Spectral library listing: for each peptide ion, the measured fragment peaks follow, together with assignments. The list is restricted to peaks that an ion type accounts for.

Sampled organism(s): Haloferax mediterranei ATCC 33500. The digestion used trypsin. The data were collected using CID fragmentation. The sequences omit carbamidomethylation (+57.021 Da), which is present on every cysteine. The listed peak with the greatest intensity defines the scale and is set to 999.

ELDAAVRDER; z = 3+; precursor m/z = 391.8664
84.044 <95> [imm E-H2O],
86.094 <190> [imm L/I],
88.040 <82> [imm D],
175.119 <64> [y1],
215.138 <72> [a2],
225.122 <272> [b2-H2O],
288.145 <69> [y4++],
304.158 <277> [y2],
337.678 <173> [y5++],
340.150 <156> [b3-H2O],
348.849 <45> [y9+++],
373.199 <356> [y6++],
408.718 <485> [y7++],
411.183 <44> [b4-H2O],
457.224 <211> [y8-H2O++],
466.232 <999> [y8++],
482.222 <61> [b5-H2O],
500.239 <46> [b5]
How sure: high, 99%

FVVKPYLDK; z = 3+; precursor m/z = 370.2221
70.065 <109> [imm P],
72.080 <432> [imm V],
86.095 <211> [imm L/I],
120.081 <999> [imm F],
129.101 <480> [y1-H2O],
147.111 <85> [y1],
219.149 <460> [a2],
375.224 <71> [y3],
431.754 <220> [y7++],
481.283 <129> [y8++],
538.287 <73> [y4],
617.322 <166> [y5-H2O],
635.345 <226> [y5]
How sure: fairly high, 90%

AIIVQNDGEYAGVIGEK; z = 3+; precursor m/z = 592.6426
72.080 <430> [imm V],
86.094 <503> [imm L/I],
129.100 <332> [y1-H2O],
136.075 <999> [imm Y],
157.134 <324> [a2],
185.130 <436> [b2],
207.110 <116> [YA-CO internal],
213.158 <111> [IV internal],
235.105 <140> [YA internal],
292.129 <121> [YAG internal],
298.209 <231> [b3],
333.179 <144> [y3],
337.196 <297> [y7++],
397.283 <149> [b4],
416.141 <106> [NDGE internal],
418.728 <414> [y8++],
446.260 <156> [y4],
602.345 <490> [y6],
673.385 <492> [y7],
739.848 <158> [y14++],
940.462 <240> [b9],
1022.516 <82> [y10],
1103.529 <100> [b10]
How sure: high, 99%

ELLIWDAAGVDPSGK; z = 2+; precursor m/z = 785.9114
70.063 <83> [imm P],
72.080 <95> [imm V],
86.095 <901> [imm L/I],
204.133 <82> [y2],
215.138 <167> [a2],
243.133 <999> [b2],
338.205 <152> [b3-H2O],
356.217 <926> [b3],
388.216 <486> [y4],
415.199 <83> [IWD internal],
441.307 <196> [a4],
451.296 <148> [b4-H2O],
469.303 <240> [b4],
486.227 <69> [y5-NH3],
503.249 <355> [y5],
543.255 <60> [y11-NH3++],
602.319 <70> [y6],
637.359 <88> [b5-H2O],
655.380 <131> [b5],
659.331 <276> [y7],
712.349 <55> [y8-H2O],
730.373 <236> [y8],
770.397 <216> [b6],
801.413 <252> [y9],
841.441 <53> [b7],
916.440 <354> [y10],
1102.521 <671> [y11],
1215.597 <237> [y12]
How sure: high, 99%